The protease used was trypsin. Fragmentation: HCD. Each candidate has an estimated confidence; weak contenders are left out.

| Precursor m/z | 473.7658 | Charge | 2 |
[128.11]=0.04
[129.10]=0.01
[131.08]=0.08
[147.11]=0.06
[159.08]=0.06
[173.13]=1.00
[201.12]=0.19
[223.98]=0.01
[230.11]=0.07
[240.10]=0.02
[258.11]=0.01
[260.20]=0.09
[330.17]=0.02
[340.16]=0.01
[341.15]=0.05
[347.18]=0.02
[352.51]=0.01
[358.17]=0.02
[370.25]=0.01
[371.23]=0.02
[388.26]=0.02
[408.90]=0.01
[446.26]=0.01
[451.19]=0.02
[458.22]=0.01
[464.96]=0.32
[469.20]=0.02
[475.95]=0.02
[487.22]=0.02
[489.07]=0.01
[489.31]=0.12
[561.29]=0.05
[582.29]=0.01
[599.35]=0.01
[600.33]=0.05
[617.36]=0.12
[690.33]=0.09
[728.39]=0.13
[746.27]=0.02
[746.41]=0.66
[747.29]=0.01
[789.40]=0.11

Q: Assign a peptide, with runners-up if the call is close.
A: {"SIEQTQIK": 0.99}

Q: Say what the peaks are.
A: 129.10: y1-H2O, 147.11: y1, 173.13: a2, 201.12: b2, 230.11: QT internal, 240.10: EQ-H2O internal, 258.11: EQ internal, 260.20: y2, 330.17: b3, 340.16: QTQ-H2O internal, 358.17: QTQ internal, 370.25: y3-H2O, 371.23: y3-NH3, 388.26: y3, 458.22: b4, 487.22: EQTQ internal, 489.31: y4, 599.35: y5-H2O, 600.33: y5-NH3, 617.36: y5, 728.39: y6-H2O, 746.41: y6